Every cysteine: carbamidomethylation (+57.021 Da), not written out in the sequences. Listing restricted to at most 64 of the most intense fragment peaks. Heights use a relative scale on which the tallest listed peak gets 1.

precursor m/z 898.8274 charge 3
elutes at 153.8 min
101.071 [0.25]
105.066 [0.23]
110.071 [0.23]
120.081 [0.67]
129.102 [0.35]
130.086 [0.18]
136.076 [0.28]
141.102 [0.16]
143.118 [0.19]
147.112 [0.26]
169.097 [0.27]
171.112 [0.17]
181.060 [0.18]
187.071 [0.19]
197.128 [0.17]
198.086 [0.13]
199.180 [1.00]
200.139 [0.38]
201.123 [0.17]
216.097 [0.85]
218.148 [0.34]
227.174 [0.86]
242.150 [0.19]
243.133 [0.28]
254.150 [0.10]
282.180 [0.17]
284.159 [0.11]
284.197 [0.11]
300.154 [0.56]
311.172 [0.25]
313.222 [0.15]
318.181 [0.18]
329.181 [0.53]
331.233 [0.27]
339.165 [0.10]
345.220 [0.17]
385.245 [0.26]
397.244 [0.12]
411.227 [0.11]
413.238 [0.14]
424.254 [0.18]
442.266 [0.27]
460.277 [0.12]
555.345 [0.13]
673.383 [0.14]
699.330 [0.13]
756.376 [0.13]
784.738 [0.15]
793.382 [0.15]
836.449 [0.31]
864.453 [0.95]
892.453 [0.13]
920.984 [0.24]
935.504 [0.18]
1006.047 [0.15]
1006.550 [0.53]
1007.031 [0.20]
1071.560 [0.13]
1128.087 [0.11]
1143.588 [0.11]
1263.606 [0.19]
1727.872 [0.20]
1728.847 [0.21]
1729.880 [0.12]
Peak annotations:
ion	m/z
Q immonium	101.071
H immonium	110.071
y1-H2O	129.102
y1-NH3	130.086
Y immonium	136.076
internal PA-CO	141.102
internal GI-CO	143.118
y1	147.112
internal PA	169.097
internal GI	171.112
internal EG	187.071
internal SQ-H2O	198.086
a2	199.180
y2-H2O	200.139
y2-NH3	201.123
internal SQ	216.097
y2	218.148
b2	227.174
internal QL	242.150
internal LE	243.133
internal IPA	282.180
internal GII	284.197
internal LEG	300.154
internal LSQ-H2O	311.172
y3-H2O	313.222
internal LSQ	329.181
y3	331.233
internal LEGI	413.238
b4-H2O	424.254
b4	442.266
y4	460.277
b5	555.345
y7	673.383
y8	836.449
y17 2+	864.453
y18 2+	920.984
y9	935.504
y20 2+	1006.047
y10	1006.550
y17	1727.872
Suggested sequence: LLSQLEGIIPALESSHAVYGGVELAK (confidence 0.99)
Mods: none | Chemical formula: C122H200N30O38 | Share of listed intensity explained: 75% | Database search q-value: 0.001 | Source protein: Tryptophan synthase (DASC09_028090, A0AAV5QL85) | Residues: 630-655 | Measured neutral mass: 2693.460 Da | Residues the ladder does not order: S3-Q4, G7-I8, P10-H16, G20-V22

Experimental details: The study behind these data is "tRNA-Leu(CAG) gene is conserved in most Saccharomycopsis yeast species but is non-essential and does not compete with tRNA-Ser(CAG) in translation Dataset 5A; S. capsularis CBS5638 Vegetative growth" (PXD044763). The specimen is from Saccharomycopsis capsularis. Cells scraped from YPD agar; Preomics iST lysis, LysC/trypsin digestion, with or without iST column fractionation; C18 nanoLC (60 or 180 min gradient) on Q Exactive, data-dependent top-12 HCD. Conditions of this sample: strain: CBS5638; material: cells; time: 3 days (vegetative growth); medium: YPD agar. Protein digestion was performed with trypsin. MS/MS on Q Exactive, fragmentation by HCD.